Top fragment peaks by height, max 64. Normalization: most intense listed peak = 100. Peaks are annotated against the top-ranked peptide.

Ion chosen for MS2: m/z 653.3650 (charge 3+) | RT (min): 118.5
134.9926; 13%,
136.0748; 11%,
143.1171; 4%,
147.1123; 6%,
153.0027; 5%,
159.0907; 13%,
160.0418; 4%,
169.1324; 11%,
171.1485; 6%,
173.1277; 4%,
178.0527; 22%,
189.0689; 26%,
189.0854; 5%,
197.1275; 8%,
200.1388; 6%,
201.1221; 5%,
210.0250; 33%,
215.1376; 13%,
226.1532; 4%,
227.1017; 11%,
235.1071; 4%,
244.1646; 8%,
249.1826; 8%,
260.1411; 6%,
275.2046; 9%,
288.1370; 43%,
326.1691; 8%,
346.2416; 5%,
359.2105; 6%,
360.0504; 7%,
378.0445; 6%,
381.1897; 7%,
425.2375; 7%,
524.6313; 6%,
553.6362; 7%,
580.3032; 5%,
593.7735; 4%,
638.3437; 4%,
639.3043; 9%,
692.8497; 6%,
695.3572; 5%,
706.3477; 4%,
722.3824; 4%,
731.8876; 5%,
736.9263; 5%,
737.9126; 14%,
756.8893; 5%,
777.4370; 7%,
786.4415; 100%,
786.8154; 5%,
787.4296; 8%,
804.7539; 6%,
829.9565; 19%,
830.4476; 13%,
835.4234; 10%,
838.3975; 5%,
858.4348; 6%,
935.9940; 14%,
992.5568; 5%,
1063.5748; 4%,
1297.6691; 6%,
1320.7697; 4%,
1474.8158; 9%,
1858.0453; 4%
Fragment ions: 147.11: y1, 275.20: y2, 346.24: y3, 1320.77: y11, 1474.82: y13, 737.91: y13 2+, 786.44: y14 2+, 189.07: b2, 288.14: b3, 638.34: b7, 777.44: y14-H2O 2+, 260.14: a3, 580.30: int(PPGTQV), 136.07: imm(Y)
Sequence: MGVVPPGTQVEQLLYAKK 90%
Theoretical neutral mass: 1957.0707 Da | Mass error: +1.3 ppm | Share of listed intensity explained: 39% | Bonds covered: 8 of 17 | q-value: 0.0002 | Source protein: Sideroflexin-2 (SFXN2, Q96NB2) | Protein positions: 55-72 | Species: Homo sapiens | Order not shown by the fragments: M1-G2, P6-G7, T8-Y15

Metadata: Species in the dataset: Homo sapiens and Mus musculus. The digest was prepared with trypsin. Spectra were acquired on Q Exactive.